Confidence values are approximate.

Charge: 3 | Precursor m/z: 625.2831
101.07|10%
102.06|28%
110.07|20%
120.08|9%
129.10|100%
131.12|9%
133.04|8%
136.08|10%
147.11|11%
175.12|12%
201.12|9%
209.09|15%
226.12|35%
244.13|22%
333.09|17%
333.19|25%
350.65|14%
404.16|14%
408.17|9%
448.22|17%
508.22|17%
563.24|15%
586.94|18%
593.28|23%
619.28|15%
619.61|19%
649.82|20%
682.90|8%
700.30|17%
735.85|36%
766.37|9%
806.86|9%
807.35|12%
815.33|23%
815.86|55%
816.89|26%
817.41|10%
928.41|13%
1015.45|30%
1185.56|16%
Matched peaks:
ion	m/z
H immonium	110.07
C(cam) immonium	133.04
y1	175.12
internal-IS	201.12
b2-H2O	226.12
b2	244.13
internal-C[Carbamidomethyl]GD	333.09
y3	333.19
y6++	350.65
b3	404.16
y7++	408.17
y4	448.22
y9++	508.22
y5	563.24
y16+++	586.94
y11++	593.28
parent-H2O+++	619.28
parent-NH3+++	619.61
y12++	649.82
y6	700.30
y14++	735.85
y15-H2O++	806.86
y15-NH3++	807.35
y7	815.33
y15++	815.86
y8	928.41
y9	1015.45
y11	1185.56
Interpretation: DKC[Carbamidomethyl]GDIGISIDHDDGTR
Match probability: 99%
Alternatives: n/a
Modified residues: carbamidomethylation on C3; Molecular formula: C74H120N24O31S; Error: +0.1 ppm; Intensity explained: 69%; Bond coverage: 13 of 16; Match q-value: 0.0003; Observed mass: 1872.827 Da; Cleavage: one end was not made by the enzyme; Order not shown by the fragments: G4-D5, G7-I8, G15-T16

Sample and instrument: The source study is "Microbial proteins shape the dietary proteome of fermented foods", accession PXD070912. Bead-beating lysis in 5% SDS, S-Trap digestion with trypsin, 1 µg peptides on 75 cm PepMap C18 nanoLC, 140 min gradient, Orbitrap Exploris 480 DDA top-15. Peptides were generated by digestion with trypsin. The instrument was Orbitrap Exploris 480, and the fragmentation method was HCD.